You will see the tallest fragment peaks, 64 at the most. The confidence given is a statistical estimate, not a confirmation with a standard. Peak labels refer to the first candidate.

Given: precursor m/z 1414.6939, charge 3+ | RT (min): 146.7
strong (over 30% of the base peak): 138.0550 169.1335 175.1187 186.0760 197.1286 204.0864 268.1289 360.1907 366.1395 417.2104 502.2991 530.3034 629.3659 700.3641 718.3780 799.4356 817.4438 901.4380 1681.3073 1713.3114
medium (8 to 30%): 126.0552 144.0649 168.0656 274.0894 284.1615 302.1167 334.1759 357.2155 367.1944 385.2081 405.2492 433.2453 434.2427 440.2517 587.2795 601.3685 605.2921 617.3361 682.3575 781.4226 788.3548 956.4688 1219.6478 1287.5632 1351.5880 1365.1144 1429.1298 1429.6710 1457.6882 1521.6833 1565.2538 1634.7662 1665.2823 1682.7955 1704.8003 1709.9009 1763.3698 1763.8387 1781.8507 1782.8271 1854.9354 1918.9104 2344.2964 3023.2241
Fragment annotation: 175.12 = y_1; 788.35 = y_6; 901.44 = y_7; 1351.59 = y_11; 1521.68 = y_13; 1634.77 = y_14; 1781.85 = y_15; 1918.91 = y_16; 1365.11 = y_24++; 1713.31 = y_32++; 385.21 = b_4; 605.29 = b_6; 718.38 = b_7; 817.44 = b_8; 1763.37 = b_35++; 1457.69 = y_13-CH4SO; 1763.84 = y_15-H2O; 1704.80 = y_32-NH3++; 268.13 = b_3-H2O; 367.19 = b_4-H2O; 587.28 = b_6-H2O; 700.36 = b_7-H2O; 799.44 = b_8-H2O; 357.22 = a_4; 284.16 = internal SPV; 334.18 = internal YGL; 360.19 = internal PVY; 417.21 = internal PVYG; 433.25 = internal VYGL; 629.37 = internal PVYGLV
ID: TSPVYGLVPSLGTLGAGSDYAAFVHFLGITSM(ox)DLAYTYDR
Certainty: fairly confident
Calculated monoisotopic mass: 4241.0667 Da
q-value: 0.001
Protein: Aminopeptidase NAALADL1 (Naaladl1, Q7M758)
Organism: Mus musculus
Observed mass: 4241.060 Da
Order taken from the database: T1-V4, Y5-G6, P9-A16, G17-V24, G28-I29, T30-D33, Y36-D39

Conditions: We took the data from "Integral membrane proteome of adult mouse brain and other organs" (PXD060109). Biological source: Mus musculus. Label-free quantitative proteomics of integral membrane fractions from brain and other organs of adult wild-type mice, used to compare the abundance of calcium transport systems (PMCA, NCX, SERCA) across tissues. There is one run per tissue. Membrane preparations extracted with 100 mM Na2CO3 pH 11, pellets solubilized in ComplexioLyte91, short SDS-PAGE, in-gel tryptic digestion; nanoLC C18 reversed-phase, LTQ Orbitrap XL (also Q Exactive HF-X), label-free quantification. Proteins were proteolysed with trypsin.